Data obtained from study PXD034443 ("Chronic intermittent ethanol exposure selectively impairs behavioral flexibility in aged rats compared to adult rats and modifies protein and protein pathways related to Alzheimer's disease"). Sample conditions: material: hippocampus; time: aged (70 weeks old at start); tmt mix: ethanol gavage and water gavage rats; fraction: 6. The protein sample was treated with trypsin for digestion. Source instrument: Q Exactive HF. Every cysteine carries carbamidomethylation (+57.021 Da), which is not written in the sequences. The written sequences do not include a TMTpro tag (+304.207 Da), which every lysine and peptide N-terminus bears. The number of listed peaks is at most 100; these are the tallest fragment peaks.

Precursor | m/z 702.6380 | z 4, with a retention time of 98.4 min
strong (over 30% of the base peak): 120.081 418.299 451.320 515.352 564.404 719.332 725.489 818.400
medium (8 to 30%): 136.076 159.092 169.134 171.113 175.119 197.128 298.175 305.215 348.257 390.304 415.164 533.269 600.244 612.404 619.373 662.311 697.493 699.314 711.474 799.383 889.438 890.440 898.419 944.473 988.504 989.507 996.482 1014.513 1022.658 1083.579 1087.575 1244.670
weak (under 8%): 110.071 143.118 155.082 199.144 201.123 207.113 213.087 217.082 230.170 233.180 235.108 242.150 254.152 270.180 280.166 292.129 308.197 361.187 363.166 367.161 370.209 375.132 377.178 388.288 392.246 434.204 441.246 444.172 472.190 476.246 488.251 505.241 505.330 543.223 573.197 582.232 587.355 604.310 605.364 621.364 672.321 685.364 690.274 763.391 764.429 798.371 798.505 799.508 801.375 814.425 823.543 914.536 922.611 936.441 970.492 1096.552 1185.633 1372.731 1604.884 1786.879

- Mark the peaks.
  y1 175.12; internal-VVA 270.18; internal-PVT-H2O 280.17; internal-PVT 298.18; intact tag 305.22; internal-PPL 308.20; internal-GMEG 375.13; y3 377.18; a1 390.30; internal-PGME 415.16; b1 418.30; y4 476.25; b2 515.35; y5 533.27; internal-PGMEGA 543.22; internal-PPLPVT 605.36; b3 612.40; y6 662.31; a4 697.49; y7 719.33; b4 725.49; y8-NH3 801.38; y8 818.40; y9 889.44; y10-H2O 970.49; y10 988.50; b7 1022.66; y11 1087.58

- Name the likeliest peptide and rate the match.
  1. LPPLPVTPGMEGAGVVVAVGEGVSDR | firm

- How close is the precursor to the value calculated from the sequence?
  The computed m/z is 702.6379; the error is therefore +0.2 ppm.

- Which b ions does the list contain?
  b1, b2, b3, b4 and b7.

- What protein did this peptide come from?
  Synaptic vesicle membrane protein VAT-1 homolog (Vat1, Q3MIE4), residues 114 to 139.

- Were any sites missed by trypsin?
  No missed cleavages.